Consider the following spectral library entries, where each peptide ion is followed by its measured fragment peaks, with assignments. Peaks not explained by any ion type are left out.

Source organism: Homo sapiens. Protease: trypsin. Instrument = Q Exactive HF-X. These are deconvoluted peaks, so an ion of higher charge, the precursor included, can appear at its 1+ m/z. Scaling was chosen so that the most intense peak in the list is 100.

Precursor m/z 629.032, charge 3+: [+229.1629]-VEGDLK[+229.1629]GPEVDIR
102.055 4 immonium E
112.087 2 immonium R-NH3
158.093 3 y(1)-NH3
175.120 24 y(1)
230.171 37 intact tag
271.177 5 y(2)-NH3
288.204 100 y(2)
301.245 6 a(1)
329.240 6 b(1)
458.283 5 b(2)
1072.679 2 a(6)
1100.675 8 b(6)
1157.697 7 b(7)
1255.762 7 y(9)
1355.798 4 a(9)
1383.792 11 b(9)
1427.812 2 y(11)
1482.862 3 b(10)
1556.846 2 y(12)
Probability: 0.99

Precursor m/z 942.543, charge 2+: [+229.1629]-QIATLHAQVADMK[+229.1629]
110.072 13 immonium H
209.104 7 internal HA
230.171 90 intact tag
251.151 3 internal LH
330.235 28 a(1)
337.163 5 internal HAQ
352.199 4 internal TLH
358.230 97 b(1)
376.277 34 y(1)
423.236 4 internal ATLH
436.232 4 internal HAQV
443.319 16 a(2)
471.315 49 b(2)
507.318 100 y(2)
514.357 5 a(3)
542.352 51 b(3)
615.405 8 a(4)
622.344 21 y(3)
625.390 15 b(4)-H2O
643.400 68 b(4)
693.382 28 y(4)
728.489 11 a(5)
738.474 19 b(5)-H2O
756.485 47 b(5)
792.451 20 y(5)
865.548 6 a(6)
893.544 14 b(6)
903.484 9 y(6)-NH3
920.509 9 y(6)
964.581 21 b(7)
991.548 16 y(7)
1064.646 4 a(8)
1092.640 24 b(8)
1128.607 36 y(8)
1191.709 10 b(9)
1241.692 10 y(9)
1262.748 4 b(10)
1342.739 10 y(10)
1377.773 17 b(11)
Probability: 0.99